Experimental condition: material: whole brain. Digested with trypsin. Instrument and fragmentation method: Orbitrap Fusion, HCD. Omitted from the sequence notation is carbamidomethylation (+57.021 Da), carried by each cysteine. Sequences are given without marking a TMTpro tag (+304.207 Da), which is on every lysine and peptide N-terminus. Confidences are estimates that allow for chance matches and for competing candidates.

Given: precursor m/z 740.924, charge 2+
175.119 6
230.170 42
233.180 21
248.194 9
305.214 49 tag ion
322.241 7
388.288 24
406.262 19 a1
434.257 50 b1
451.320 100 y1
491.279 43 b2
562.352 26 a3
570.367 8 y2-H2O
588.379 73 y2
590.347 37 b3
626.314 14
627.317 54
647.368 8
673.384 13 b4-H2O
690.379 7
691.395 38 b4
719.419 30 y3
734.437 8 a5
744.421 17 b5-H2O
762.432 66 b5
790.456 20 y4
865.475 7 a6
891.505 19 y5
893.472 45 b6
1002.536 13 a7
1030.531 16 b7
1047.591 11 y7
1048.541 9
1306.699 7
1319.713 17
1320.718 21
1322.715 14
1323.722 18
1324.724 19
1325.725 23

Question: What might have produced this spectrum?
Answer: EGVTAMHK
Certainty: 99%
Other contenders: none in contention